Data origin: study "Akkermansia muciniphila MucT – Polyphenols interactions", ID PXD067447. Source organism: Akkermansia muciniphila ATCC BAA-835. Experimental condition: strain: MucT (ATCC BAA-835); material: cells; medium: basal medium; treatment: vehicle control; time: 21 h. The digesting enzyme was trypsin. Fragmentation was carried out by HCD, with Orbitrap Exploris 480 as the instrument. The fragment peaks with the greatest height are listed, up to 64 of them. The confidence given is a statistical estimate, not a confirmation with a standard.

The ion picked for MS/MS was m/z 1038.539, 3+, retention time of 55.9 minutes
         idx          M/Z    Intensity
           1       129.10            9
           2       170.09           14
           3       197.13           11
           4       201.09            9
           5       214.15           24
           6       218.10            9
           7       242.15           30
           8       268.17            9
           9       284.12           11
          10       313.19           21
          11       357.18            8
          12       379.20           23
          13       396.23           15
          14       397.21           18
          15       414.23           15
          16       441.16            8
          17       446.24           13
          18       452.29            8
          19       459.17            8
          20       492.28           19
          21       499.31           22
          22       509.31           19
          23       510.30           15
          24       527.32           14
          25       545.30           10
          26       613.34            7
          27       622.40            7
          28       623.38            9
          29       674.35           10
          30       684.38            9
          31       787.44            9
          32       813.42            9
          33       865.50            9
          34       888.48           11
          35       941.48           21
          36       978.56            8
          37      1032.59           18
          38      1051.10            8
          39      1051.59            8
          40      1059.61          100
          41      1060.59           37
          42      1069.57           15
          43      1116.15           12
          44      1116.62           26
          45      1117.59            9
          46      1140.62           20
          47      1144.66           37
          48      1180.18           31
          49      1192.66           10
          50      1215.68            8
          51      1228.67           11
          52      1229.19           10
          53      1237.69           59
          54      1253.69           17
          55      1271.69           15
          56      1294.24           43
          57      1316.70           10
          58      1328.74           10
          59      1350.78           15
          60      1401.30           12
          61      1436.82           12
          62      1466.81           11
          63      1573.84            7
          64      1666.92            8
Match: EAEELSAAQEVAAKISGLTVDLTLEVGQGGK
Estimated probability: 0.90
Modified residues: none | Elemental formula: C133H225N35O50 | Source protein: Large ribosomal subunit protein bL9 (rplI, B2URE5) | Position in protein: 61-91 | Precursor neutral mass: 3112.595 Da | Order not shown by the fragments: E1-A2, S6-A7, A8-I15, S16-L18, T19-L22, G27-K31
Assigned peaks: y5 at 446.24; y6 at 545.30; y7 at 674.35; y8 at 787.44; y9 at 888.48; y13 at 1316.70; y16 at 1573.84; y24 2+ at 1192.66; y26 2+ at 1271.69; b2 at 201.09; b4 at 459.17; y1-H2O at 129.10; y10-H2O 2+ at 492.28; b4-H2O at 441.16; b19-NH3 2+ at 941.48
Another precursor seems to contribute: QLATLIDAGLPLLQSLNVLAKQEANPNLR [z=3] - b2 at 242.15; b3 at 313.19; b4 at 414.23; b5 at 527.32; y5 at 613.34; y6 at 684.38; y7 at 813.42; y9 at 1069.57; y10 at 1140.62; y11 at 1253.69; y13 at 1466.81; y15 at 1666.92